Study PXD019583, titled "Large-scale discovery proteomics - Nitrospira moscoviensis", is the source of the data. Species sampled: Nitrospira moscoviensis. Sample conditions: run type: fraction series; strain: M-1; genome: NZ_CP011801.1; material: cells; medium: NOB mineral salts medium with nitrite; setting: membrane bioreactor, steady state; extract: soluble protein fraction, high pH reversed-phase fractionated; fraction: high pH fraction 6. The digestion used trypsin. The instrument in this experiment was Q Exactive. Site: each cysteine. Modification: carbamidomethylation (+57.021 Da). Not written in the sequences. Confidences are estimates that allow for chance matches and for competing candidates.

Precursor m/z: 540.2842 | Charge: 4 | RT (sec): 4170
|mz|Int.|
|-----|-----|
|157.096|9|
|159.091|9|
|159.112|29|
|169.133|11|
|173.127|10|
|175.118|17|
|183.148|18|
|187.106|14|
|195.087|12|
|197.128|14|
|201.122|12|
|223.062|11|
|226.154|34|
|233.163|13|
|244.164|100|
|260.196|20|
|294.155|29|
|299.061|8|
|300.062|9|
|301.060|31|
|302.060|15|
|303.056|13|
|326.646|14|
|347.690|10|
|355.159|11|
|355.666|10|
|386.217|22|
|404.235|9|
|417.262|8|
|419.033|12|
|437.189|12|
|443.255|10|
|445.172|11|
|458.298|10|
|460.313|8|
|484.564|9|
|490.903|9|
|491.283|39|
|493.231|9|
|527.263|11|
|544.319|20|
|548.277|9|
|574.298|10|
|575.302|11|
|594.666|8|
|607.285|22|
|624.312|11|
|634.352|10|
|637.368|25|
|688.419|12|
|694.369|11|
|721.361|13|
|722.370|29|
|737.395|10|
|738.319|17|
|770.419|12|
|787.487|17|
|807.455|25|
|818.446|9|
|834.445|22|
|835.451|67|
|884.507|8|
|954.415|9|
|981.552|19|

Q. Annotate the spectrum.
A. 260.196 is y2 | 460.313 is y4 | 688.419 is y6 | 787.487 is y7 | 458.298 is y8²⁺ | 544.319 is y10²⁺ | 637.368 is y12²⁺ | 157.096 is b2 | 294.155 is b3 | 607.285 is b6 | 738.319 is b7 | 490.903 is b14³⁺ | 954.415 is b9-H2O | 445.172 is PSEM internal

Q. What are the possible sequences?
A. VGHPSEMFSVGDKVEVTVLK
Probability correct: 99%

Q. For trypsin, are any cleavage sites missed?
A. Number missed: 1, directly after K13.